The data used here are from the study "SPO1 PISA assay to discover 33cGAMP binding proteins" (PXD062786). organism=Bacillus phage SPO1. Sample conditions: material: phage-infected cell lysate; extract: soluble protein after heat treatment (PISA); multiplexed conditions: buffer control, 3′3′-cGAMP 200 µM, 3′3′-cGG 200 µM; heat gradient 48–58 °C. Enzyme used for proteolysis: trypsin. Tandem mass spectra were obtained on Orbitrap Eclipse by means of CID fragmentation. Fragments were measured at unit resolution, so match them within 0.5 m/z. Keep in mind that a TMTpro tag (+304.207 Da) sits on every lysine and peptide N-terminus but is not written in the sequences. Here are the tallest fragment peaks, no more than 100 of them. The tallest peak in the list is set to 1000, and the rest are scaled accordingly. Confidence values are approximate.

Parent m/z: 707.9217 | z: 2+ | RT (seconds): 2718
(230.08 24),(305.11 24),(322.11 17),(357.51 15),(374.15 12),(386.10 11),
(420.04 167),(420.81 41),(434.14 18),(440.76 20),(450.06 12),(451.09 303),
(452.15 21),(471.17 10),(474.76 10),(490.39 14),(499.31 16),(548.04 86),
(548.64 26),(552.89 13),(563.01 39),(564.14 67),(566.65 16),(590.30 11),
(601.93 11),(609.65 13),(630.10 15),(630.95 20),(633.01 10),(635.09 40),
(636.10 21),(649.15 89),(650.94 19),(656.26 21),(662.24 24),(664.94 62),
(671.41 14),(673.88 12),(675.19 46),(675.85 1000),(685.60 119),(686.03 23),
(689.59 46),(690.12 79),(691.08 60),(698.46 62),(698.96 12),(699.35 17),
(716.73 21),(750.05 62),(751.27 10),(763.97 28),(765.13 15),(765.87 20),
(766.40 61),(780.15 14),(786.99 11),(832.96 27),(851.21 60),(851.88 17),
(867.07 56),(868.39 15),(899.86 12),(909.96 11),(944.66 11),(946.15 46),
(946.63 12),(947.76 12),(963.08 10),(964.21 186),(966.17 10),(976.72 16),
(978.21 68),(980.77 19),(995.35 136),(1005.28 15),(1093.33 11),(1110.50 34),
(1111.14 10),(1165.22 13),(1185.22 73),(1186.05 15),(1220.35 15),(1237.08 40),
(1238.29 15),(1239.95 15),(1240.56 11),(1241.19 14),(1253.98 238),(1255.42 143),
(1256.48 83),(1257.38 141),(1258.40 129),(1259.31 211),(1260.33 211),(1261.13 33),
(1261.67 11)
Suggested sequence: DQTTTIK
ID confidence: near certain, 98%
PTMs: only the fixed ones
Elemental formula: C49[13C]14H109N11[15N]4O20
Monoisotopic mass: 1413.8324 Da
Precursor mass error: -2.5 ppm
Bond coverage: 6 of 6
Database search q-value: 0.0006
Precursor neutral mass: 1413.829 Da
Assigned peaks: 420.04 b1 | 451.09 y1 | 452.15 y1 isotope | 548.04 b2 | 564.14 y2 | 649.15 b3 | 750.05 b4 | 766.40 y4 | 851.21 b5 | 964.21 b6 | 995.35 y6